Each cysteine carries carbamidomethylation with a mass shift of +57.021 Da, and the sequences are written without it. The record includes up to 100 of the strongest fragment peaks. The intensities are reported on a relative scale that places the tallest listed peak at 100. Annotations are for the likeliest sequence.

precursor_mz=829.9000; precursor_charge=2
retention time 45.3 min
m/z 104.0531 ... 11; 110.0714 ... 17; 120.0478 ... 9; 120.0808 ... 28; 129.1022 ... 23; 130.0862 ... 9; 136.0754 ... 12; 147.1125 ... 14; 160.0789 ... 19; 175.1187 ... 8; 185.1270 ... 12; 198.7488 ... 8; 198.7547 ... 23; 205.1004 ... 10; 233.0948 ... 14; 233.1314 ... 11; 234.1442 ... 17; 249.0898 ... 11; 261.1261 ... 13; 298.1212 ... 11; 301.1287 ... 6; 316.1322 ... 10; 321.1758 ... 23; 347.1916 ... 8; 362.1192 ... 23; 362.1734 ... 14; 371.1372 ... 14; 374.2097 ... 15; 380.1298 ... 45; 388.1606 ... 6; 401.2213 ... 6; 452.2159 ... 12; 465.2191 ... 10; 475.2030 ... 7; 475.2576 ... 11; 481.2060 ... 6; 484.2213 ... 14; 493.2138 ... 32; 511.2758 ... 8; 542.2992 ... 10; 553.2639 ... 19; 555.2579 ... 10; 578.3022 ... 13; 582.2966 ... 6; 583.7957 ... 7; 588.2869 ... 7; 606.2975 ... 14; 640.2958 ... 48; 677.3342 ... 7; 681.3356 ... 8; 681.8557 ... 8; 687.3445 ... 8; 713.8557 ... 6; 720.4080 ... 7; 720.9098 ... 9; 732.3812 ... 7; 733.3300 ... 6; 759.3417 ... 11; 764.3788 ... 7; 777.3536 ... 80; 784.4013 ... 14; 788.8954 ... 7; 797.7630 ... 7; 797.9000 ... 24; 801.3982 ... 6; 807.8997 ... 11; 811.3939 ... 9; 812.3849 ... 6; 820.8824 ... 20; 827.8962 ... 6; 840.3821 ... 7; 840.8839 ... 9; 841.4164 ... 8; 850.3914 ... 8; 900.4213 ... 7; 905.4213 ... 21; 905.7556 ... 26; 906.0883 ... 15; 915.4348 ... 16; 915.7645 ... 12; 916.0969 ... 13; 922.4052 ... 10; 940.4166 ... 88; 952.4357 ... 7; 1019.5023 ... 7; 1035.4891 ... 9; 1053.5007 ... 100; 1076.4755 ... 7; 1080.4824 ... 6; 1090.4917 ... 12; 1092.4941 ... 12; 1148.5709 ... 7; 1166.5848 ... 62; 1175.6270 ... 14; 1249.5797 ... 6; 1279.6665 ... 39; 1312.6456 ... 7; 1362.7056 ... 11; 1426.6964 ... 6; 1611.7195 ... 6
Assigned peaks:
147.1125: y_1
234.1442: y_2
321.1758: y_3
452.2159: y_4
553.2639: y_5
640.2958: y_6
777.3536: y_7
940.4166: y_8
1053.5007: y_9
1166.5848: y_10
583.7957: y_10^2+
1279.6665: y_11
1426.6964: y_12
713.8557: y_12^2+
764.3788: y_13^2+
233.0948: b_2
380.1298: b_3
493.2138: b_4
606.2975: b_5
1019.5023: b_8
129.1022: y_1-H2O
130.0862: y_1-NH3
759.3417: y_7-H2O
922.4052: y_8-H2O
1035.4891: y_9-H2O
1148.5709: y_10-H2O
1362.7056: y_12-CH4SO
681.8557: y_12-CH4SO^2+
732.3812: y_13-CH4SO^2+
316.1322: b_3-CH4SO
362.1192: b_3-H2O
475.2030: b_4-H2O
542.2992: b_5-CH4SO
588.2869: b_5-H2O
205.1004: a_2
465.2191: a_4
578.3022: a_5
797.9000: precursor-CH4SO^2+
233.1314: internal M[Oxidation]L-CO
249.0898: internal TM[Oxidation]
261.1261: internal M[Oxidation]L
301.1287: internal YH
362.1734: internal TM[Oxidation]L
374.2097: internal M[Oxidation]LL
388.1606: internal YHS
475.2576: internal TM[Oxidation]LL
104.0531: immonium M
110.0714: immonium H
136.0754: immonium Y
Putative peptide: MTM[Oxidation]LLLYHSTMSSK
Match probability: 99%
Formula: C71H119N17O22S3
Monoisotopic mass: 1657.7878 Da
Error: -1.4 ppm
Share of listed intensity explained: 64%
Bond coverage: 13 of 13
Organism: Homo sapiens
Precursor neutral mass: 1657.785 Da
Stretches of unproven order: none

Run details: Source organism: Homo sapiens. Experimental condition: strain: HEK293; material: cells; method: SILAC labelling; fraction: 13. Digestion was done with trypsin. Note that fragmentation was by HCD.